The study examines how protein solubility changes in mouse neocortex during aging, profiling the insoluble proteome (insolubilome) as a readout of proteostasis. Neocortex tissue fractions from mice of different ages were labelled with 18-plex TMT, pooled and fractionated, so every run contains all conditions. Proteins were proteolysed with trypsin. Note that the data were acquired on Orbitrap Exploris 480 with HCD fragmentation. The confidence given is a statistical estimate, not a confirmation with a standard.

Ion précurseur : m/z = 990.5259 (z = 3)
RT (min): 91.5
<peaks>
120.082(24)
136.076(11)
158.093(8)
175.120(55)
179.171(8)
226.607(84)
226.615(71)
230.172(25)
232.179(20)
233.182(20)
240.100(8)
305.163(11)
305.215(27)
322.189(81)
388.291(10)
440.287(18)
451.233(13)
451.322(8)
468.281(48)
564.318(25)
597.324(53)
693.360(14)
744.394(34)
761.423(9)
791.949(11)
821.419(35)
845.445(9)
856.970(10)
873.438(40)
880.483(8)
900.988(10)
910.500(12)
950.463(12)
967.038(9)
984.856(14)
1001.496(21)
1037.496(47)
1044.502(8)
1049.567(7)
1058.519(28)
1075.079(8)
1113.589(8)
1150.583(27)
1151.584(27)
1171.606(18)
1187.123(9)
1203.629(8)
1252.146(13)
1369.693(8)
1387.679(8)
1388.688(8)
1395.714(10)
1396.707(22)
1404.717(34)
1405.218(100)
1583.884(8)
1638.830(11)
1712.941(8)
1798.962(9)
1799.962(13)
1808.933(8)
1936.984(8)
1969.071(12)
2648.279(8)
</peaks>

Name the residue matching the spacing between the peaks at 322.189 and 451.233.
For a gap of 129.044, the match is glutamate (E), with residue mass 129.043.

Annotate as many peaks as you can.
120.082: imm F
136.076: imm Y
158.093: y1-NH3
175.120: y1
305.163: y2-NH3
305.215: whole tag
322.189: y2
440.287: a1
451.233: y3
468.281: b1
564.318: y4
597.324: b2
693.360: y5
744.394: b3
791.949: y10^2
821.419: y6
845.445: a4
873.438: b4
910.500: b10^2
950.463: y7
967.038: b11^2
984.856: precursor-NH3^3
1001.496: b5
1037.496: y8
1058.519: b6
1075.079: b13^2
1113.589: y16^2
1150.583: y9
1151.584: y9 isotope
1171.606: b7
1187.123: y17^2
1203.629: b15^2
1387.679: b9
1388.688: b9 isotope
1798.962: y12
1799.962: y12 isotope
1969.071: y14

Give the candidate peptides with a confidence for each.
- [TMTpro]-YEFEQGLSEK[TMTpro]LSEQELEFR: 0.99

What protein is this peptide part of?
MICOS complex subunit Mic60 (Immt, Q8CAQ8), residues 506 to 524.